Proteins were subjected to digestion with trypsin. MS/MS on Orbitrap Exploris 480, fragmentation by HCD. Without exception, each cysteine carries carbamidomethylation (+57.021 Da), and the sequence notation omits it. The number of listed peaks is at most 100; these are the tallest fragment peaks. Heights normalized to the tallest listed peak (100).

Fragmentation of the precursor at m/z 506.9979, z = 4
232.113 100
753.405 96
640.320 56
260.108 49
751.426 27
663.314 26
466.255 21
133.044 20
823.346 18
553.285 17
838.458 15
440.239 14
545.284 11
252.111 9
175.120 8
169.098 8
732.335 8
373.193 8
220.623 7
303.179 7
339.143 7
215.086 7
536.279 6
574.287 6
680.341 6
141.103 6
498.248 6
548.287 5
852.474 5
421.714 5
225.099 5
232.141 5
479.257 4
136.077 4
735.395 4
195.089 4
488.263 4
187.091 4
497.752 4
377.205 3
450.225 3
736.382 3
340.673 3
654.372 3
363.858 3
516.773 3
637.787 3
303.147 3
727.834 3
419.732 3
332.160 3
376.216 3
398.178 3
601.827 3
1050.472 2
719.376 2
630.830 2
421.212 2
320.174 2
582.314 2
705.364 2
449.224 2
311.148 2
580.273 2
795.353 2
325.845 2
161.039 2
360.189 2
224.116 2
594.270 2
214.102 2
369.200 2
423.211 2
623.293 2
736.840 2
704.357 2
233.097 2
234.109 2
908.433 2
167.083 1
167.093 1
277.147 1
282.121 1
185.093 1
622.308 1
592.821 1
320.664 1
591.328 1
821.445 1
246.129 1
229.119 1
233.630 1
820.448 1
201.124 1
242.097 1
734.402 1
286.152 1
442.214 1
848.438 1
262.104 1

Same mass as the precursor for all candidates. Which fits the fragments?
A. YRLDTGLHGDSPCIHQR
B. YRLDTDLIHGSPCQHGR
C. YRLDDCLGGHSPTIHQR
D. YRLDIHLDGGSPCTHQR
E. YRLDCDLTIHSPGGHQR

C, i.e. YRLDDCLGGHSPTIHQR.

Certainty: 99%
Annotated peaks: C(cam) immonium (133.044) | Y immonium (136.077) | y1 (175.120) | y3++ (220.623) | int(GGH) (252.111) | int(GHS) (282.121) | y2-NH3 (286.152) | b2-NH3 (303.147) | y2 (303.179) | b2 (320.174) | y8+++ (325.845) | b5++ (332.160) | int(GGHS) (339.143) | y10+++ (363.858) | y6++ (376.216) | y7++ (419.732) | y3-NH3 (423.211) | y3 (440.239) | y8-H2O++ (479.257) | y8++ (488.263) | y9++ (516.773) | y10-H2O++ (536.279) | y10++ (545.284) | b4 (548.287) | y11-H2O++ (592.821) | b10++ (594.270) | y11++ (601.827) | b11++ (637.787) | y5 (654.372) | b5 (663.314) | b13-H2O++ (727.834) | y6-NH3 (734.402) | b13++ (736.840) | y6 (751.426) | a6 (795.353) | y7-H2O (820.448) | y7-H2O iso1 (821.445) | b6 (823.346) | y7 (838.458) | b9 (1050.472)